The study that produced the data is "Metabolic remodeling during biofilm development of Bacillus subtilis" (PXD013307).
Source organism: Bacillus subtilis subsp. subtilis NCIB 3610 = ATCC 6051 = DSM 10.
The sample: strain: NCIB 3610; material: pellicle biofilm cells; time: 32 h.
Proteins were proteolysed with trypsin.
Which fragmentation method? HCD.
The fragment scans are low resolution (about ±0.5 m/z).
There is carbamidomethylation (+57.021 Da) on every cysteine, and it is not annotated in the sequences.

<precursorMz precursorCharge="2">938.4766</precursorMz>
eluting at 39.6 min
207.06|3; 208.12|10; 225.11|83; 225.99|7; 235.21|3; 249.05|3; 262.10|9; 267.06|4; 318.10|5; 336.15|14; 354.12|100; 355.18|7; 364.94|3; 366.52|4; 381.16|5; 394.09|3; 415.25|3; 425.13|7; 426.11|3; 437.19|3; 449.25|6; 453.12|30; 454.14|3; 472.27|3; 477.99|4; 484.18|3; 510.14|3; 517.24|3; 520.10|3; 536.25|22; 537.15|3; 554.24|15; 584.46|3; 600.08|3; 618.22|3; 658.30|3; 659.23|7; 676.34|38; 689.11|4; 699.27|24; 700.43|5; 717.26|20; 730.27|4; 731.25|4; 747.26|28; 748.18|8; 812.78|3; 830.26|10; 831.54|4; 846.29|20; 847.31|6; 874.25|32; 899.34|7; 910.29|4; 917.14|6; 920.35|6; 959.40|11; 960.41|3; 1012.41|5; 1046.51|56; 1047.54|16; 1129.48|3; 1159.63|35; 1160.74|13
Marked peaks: 262.10: y2, 477.99: y4, 676.34: y6, 747.26: y7, 846.29: y8, 959.40: y9, 1046.51: y10, 1159.63: y11, 225.11: b2, 354.12: b3, 453.12: b4, 554.24: b5, 717.26: b6, 830.26: b7, 1129.48: b10, 658.30: y6-H2O, 659.23: y6-NH3, 730.27: y7-NH3, 207.06: b2-H2O, 208.12: b2-NH3, 336.15: b3-H2O, 536.25: b5-H2O, 699.27: b6-H2O, 899.34: b8-H2O, 1012.41: b9-H2O, 425.13: a4, 355.18: b3 iso1, 454.14: b4 iso1, 537.15: b5-H2O iso1, 700.43: b6-H2O iso1, 748.18: y7 iso1, 847.31: y8 iso1, 960.41: y9 iso1, 1047.54: y10 iso1, 1160.74: y11 iso1
Call: SHEVTYISLVAPTSESR
Certainty: 0.99
Modified residues: none | Elemental formula: C81H130N22O29 | Theoretical neutral mass: 1874.9374 Da | Backbone bonds with an ion: 12 of 16 | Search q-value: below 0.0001 | Measured neutral mass: 1874.939 Da